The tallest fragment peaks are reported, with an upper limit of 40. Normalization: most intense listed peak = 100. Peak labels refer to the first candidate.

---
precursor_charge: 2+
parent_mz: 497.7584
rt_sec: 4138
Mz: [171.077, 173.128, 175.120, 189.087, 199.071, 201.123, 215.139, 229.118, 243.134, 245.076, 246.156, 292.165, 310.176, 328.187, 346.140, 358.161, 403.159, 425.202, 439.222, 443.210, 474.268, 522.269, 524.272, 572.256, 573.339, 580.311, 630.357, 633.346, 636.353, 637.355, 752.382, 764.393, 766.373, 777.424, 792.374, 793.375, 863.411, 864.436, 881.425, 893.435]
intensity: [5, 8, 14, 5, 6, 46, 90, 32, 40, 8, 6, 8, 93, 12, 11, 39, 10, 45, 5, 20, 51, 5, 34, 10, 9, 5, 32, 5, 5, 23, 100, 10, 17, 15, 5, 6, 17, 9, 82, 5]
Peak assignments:
  310.176 y2
  425.202 y3
  524.272 y4
  637.355 y5
  752.382 y6
  881.425 y7
  243.134 b2
  358.161 b3
  292.165 y2-H2O
  863.411 y7-H2O
  215.139 a2
  201.123 int(DI-CO)
  229.118 int(DI)
  245.076 int(ED)
  328.187 int(DIV)
  443.210 int(DIVD)
Proposed sequence: IEDIVDYK (confidence 0.99)
Formula: C45H71N9O16
Monoisotopic mass: 993.5019 Da
Mass error: +0.4 ppm
Intensity explained: 73%
Cleavages seen: 6 of 7
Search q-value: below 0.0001
Observed mass: 993.502 Da
Likely interfering peptide: ESFGVGIER [z=2] - y1 175.120, y4 474.268, y5 573.339, y6 630.357, y7 777.424

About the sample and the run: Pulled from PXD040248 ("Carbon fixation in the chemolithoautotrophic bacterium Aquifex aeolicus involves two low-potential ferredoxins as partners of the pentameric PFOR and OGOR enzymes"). Sample source (organism): Aquifex aeolicus. Recorded for this sample: strain: VF5; material: cells; medium: SME mineral medium with thiosulfate under H2/CO2; time: late exponential phase; extract: total protein extract (5% SDS), S-Trap digestion. The peptides result from digestion with trypsin. Instrument and fragmentation method: Q Exactive, HCD.